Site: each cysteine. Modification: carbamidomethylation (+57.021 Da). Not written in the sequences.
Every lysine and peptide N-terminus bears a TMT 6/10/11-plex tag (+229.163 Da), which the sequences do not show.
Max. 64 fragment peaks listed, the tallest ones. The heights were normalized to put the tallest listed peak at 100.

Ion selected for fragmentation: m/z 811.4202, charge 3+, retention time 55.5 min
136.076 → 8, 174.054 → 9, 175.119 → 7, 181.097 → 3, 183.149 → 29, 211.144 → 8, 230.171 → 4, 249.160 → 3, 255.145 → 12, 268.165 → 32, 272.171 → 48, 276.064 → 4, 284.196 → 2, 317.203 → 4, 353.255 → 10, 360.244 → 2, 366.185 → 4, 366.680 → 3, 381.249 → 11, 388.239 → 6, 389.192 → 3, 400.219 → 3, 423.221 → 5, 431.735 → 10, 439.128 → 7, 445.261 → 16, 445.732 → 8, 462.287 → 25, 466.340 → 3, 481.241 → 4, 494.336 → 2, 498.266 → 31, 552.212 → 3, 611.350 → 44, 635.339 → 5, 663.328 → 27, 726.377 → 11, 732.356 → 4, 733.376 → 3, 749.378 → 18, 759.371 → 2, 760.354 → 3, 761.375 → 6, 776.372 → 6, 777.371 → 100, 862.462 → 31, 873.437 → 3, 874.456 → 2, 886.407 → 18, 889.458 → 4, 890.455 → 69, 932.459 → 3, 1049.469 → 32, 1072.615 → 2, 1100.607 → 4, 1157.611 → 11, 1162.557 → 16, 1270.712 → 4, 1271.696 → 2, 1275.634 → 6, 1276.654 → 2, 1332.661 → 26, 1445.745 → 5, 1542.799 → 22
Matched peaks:
777.371 b(5)+
890.455 b(6)+
272.171 y(2)+
611.350 y(5)+
268.165 int PIG
1049.469 y(8)+
498.266 y(4)+
862.462 a(6)+
183.149 int IP-CO
663.328 b(4)+
1332.661 y(11)+
1542.799 y(13)+
749.378 a(5)+
886.407 y(7)+
445.261 b(3)+
1162.557 y(9)+
255.145 y(2)-NH3+
1157.611 b(9)+
381.249 int IPIG
726.377 y(6)+
136.076 immonium Y
211.144 int IP
439.128 int YCD
175.119 y(1)+
1275.634 y(10)+
388.239 b(2)+
635.339 a(4)+
1445.745 y(12)+
276.064 int CD
481.241 y(4)-NH3+
230.171 whole tag
317.203 b(1)+
552.212 int LYCD
873.437 b(6)-NH3+
284.196 int IGL
360.244 a(2)+
494.336 int PIGLL
Suggested sequence: SAGW[+31.9898]NIPIGLLYCDLPEPR (0.90)
Formula: C107[13C]4H171N26[15N]O32S
Mass error: -0.9 ppm
Intensity explained: 83%
Bonds covered: 17 of 18
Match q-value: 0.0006
Protein: Serotransferrin (TF, P02787)
Residues: 144-162
Organism: Homo sapiens
Measured neutral mass: 2431.239 Da
Order not shown by the fragments: P16-E17

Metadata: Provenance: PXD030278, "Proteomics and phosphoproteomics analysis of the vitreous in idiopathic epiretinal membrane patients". Sample: Homo sapiens. The sample: material: vitreous humor. Protein cleavage by trypsin. MS2 spectra: HCD, acquired on Orbitrap Exploris 480.